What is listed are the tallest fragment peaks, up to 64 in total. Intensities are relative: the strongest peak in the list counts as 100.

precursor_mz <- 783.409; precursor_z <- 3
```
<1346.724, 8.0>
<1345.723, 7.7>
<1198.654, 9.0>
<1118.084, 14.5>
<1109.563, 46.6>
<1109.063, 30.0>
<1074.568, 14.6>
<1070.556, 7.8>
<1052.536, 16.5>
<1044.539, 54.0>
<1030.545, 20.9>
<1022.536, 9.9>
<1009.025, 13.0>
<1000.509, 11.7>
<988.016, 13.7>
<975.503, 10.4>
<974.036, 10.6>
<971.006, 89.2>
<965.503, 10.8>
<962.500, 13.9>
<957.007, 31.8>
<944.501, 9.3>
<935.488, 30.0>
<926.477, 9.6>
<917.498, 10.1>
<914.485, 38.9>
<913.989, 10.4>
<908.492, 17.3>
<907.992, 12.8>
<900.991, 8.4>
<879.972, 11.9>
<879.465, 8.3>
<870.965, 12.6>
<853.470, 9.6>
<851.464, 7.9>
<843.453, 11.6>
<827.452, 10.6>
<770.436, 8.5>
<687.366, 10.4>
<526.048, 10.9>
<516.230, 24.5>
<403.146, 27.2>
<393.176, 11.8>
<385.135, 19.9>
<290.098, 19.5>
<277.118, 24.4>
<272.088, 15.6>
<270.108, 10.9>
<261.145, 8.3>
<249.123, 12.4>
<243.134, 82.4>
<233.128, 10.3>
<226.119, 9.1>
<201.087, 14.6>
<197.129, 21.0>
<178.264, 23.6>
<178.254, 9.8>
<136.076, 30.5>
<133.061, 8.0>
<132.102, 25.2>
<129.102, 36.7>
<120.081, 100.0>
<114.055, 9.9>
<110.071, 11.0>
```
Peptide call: [+42.0106]-ASSDIQVKELEKRASGQAFEL (0.90)
Modifications: acetylation on the N-terminus | Monoisotopic mass: 2347.2020 Da | Share of listed intensity explained: 58% | From protein: Stathmin (STMN1, P16949)
Annotation: 114.06 -> b1, 120.08 -> imm F, 132.10 -> y1, 201.09 -> b2, 243.13 -> y2-H2O, 249.12 -> internal FE-CO, 261.15 -> y2, 270.11 -> b3-H2O, 272.09 -> internal SSD-H2O, 277.12 -> internal FE, 290.10 -> internal SSD, 385.14 -> b4-H2O, 403.15 -> b4, 516.23 -> b5, 907.99 -> y16-H2O++, 908.49 -> y16-NH3++, 926.48 -> b17-H2O++, 935.49 -> b17++, 962.50 -> b18-NH3++, 971.01 -> b18++, 1022.54 -> y18-NH3++, 1044.54 -> b19++, 1074.57 -> y19++, 1109.06 -> b20++, 1109.56 -> y20-NH3++, 1118.08 -> y20++

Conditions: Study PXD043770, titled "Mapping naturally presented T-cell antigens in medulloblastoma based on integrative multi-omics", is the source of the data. Origin (species): Homo sapiens. Digestion enzyme: none used. Instrument = Orbitrap Fusion Lumos; fragmentation = HCD.